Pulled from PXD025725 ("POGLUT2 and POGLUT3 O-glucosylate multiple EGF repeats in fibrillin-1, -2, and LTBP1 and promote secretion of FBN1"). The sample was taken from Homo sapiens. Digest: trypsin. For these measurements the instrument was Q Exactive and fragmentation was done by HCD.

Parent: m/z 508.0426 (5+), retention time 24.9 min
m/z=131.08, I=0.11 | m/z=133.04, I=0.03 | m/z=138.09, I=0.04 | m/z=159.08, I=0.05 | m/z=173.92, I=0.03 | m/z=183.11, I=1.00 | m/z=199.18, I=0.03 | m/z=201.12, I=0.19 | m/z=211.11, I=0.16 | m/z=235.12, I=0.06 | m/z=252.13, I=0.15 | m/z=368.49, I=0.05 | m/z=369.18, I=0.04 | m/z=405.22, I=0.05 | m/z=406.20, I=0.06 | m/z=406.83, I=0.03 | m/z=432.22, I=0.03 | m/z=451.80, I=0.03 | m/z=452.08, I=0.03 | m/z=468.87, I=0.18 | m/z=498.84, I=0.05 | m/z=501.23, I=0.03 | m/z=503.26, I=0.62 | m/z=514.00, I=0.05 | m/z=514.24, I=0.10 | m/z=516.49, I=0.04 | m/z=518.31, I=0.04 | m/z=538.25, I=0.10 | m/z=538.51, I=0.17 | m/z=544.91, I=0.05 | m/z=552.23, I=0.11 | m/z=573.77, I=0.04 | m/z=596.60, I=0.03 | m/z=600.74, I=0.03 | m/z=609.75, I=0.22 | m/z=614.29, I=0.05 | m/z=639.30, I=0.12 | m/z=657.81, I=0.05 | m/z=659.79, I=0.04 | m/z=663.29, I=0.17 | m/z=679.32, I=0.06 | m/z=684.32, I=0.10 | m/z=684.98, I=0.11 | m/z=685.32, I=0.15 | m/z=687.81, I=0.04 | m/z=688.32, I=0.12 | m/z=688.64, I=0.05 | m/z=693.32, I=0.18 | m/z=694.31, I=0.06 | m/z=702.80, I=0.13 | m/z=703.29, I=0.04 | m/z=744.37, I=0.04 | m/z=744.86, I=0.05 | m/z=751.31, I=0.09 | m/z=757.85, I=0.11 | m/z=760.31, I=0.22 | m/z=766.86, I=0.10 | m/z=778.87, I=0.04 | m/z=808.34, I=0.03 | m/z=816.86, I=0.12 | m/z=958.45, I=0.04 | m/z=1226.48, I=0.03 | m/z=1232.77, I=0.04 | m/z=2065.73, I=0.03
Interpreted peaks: 133.04 is immonium C(cam) | 201.12 is a2 | 211.11 is b2-18 | 252.13 is y5^2+ | 369.18 is b4-18 | 405.22 is int(PHGI) | 406.20 is y4 | 503.26 is y5 | 518.31 is int(PHGII) | 600.74 is y11-18^2+ | 609.75 is y11^2+ | 663.29 is y6 | 684.98 is y19^3+ | 685.32 is y19^3+ 13C | 702.80 is y13^2+ | 751.31 is y14-18^2+ | 760.31 is y14^2+ | 808.34 is y15-17^2+ | 816.86 is y15^2+ | 958.45 is y18^2+
Putative peptide: EVGTPHGIILDSVDAAFIC(+57.02)PGSSR with a calcium ion in place of two protons (+37.947 Da) (unlocalised) [tentative]
Measured neutral mass: 2535.177 Da